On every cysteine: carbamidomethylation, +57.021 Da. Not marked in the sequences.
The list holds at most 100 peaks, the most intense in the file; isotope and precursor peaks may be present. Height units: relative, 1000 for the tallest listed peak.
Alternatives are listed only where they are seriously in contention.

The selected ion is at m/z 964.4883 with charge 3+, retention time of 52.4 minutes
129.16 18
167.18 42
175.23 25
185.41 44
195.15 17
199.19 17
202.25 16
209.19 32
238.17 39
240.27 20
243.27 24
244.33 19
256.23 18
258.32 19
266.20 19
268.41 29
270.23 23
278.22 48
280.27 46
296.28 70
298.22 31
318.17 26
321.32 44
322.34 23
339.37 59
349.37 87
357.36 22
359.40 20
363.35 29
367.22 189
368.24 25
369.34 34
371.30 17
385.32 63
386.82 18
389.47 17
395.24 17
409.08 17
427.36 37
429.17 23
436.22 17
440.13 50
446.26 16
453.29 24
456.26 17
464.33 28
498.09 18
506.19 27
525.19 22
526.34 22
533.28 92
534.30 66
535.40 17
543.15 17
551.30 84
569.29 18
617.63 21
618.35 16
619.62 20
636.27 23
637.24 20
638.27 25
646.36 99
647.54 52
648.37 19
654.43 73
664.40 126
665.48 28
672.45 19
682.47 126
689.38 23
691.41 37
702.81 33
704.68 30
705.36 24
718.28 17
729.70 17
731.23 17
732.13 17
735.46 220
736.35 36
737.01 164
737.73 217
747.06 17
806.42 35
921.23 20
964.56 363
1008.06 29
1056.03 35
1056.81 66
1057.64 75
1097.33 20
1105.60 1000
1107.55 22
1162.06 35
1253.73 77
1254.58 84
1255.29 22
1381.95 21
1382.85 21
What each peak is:
| m/z | ion |
|---|---|
| 175.23 | y1 |
| 209.19 | b2-H2O |
| 296.28 | b3-H2O |
| 367.22 | b4-H2O |
| 368.24 | b4-H2O 13C |
| 385.32 | b4 |
| 464.33 | b5-H2O |
| 551.30 | b6-H2O |
| 664.40 | b7-H2O |
| 665.48 | b7-H2O 13C |
| 682.47 | b7 |
| 691.41 | y15++ |
| 735.46 | y7 |
| 736.35 | y7 13C |
| 737.73 | y23+++ |
| 806.42 | y8 |
| 1008.06 | b21++ |
| 1105.60 | y23++ |
| 1254.58 | y26++ |
Sequences that fit:
* EPSAPSIPPPAYQ(deam)SSPAAGHAAAPPTPAPR: 45%
* EPSAPSIPPPAYQSSPAAGHAAAPPTPAPR at M+1: 30%
* another sequence or form: 25%

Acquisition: The sample analysed here came from Mus musculus. Sample details: material: retina; genotype: RhoP23H/WT heterozygous; health: retinitis pigmentosa model (autosomal dominant). The protease here was trypsin. For these measurements the instrument was Orbitrap Fusion Lumos and fragmentation was done by HCD. Fragment tolerance: 0.5 m/z.